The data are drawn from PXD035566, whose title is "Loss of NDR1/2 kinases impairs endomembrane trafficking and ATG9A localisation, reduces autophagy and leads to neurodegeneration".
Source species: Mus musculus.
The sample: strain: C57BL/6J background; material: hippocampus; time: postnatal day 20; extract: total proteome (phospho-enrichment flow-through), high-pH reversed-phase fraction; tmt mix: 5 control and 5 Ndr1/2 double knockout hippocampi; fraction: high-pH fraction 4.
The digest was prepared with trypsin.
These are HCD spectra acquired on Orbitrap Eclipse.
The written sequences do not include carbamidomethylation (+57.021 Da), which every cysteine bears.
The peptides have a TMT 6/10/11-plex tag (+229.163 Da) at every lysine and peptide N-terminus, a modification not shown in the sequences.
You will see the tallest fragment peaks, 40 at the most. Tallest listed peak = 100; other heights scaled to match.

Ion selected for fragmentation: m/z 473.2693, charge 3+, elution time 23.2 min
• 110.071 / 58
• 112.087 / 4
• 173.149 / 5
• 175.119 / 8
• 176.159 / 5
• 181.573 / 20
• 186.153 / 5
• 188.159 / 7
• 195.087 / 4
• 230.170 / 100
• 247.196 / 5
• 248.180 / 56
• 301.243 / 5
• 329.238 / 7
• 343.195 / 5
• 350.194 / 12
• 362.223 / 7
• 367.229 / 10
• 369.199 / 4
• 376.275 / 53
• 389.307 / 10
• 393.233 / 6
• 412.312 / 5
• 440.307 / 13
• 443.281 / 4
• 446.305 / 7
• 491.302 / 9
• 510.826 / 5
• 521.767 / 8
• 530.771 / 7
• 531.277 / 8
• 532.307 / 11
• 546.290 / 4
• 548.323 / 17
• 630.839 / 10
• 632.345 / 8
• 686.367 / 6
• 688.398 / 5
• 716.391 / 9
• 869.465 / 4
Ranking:
#1 YRPSHGDK (confidence 99%)
Elemental formula: C57[13C]8H102N16[15N]2O17
Cleavages seen: 6 of 7
Precursor neutral mass: 1416.786 Da
Ion assignments: H immonium (110.071) | R-NH3 immonium (112.087) | intact tag (230.170) | y4 2+ (343.195) | y1 (376.275) | b1 (393.233) | y2 (491.302) | b7 2+ (521.767) | b2-NH3 (532.307) | y3 (548.323) | b4-NH3 (716.391) | y6 (869.465)